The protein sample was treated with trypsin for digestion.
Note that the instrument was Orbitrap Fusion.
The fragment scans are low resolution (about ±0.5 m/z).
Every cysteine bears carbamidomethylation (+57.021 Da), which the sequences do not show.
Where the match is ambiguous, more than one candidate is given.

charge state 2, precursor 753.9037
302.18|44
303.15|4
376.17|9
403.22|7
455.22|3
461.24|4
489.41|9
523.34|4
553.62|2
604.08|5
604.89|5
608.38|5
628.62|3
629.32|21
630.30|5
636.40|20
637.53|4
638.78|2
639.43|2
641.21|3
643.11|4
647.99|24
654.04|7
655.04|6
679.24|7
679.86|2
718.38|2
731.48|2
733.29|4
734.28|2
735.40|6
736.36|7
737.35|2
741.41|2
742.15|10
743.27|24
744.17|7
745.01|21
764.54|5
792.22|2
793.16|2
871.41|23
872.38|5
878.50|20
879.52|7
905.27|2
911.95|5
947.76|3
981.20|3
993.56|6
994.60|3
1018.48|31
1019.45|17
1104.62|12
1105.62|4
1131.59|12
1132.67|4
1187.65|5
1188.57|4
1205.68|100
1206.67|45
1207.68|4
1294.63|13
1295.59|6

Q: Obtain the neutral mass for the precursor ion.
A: 1505.793 Da, the result of (m/z minus 1.00728) times 2.

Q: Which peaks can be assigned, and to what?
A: 302.18 [y2]; 403.22 [y3]; 629.32 [y5]; 743.27 [y6]; 871.41 [y7]; 1018.48 [y8]; 1131.59 [y9]; 1294.63 [y10]; 647.99 [y10++]; 376.17 [b3]; 489.41 [b4]; 636.40 [b5]; 764.54 [b6]; 878.50 [b7]; 1104.62 [b9]; 1205.68 [b10]; 1187.65 [b10-H2O]; 461.24 [a4]; 608.38 [a5]; 745.01 [prec-H2O++]; 630.30 [y5 M+1]; 637.53 [b5 M+1]; 744.17 [y6 M+1]; 872.38 [y7 M+1]; 879.52 [b7 M+1]; 1019.45 [y8 M+1]; 1105.62 [b9 M+1]; 1132.67 [y9 M+1]; 1206.67 [b10 M+1]; 1295.59 [y10 M+1]

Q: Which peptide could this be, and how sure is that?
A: IVYIFKNPETPW (99%)

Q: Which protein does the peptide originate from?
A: Uncharacterized protein (KP509_01G069000, A0A8T2VLQ6), residues 180 to 191; it is shared, with other genes numbering 1.

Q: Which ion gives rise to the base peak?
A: The signal at m/z 1205.68 corresponds to b10, namely the first 10 residues (IVYIFKNPET), charge 1+.

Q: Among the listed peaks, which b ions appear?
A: b3, b4, b5, b6, b7, b9 and b10.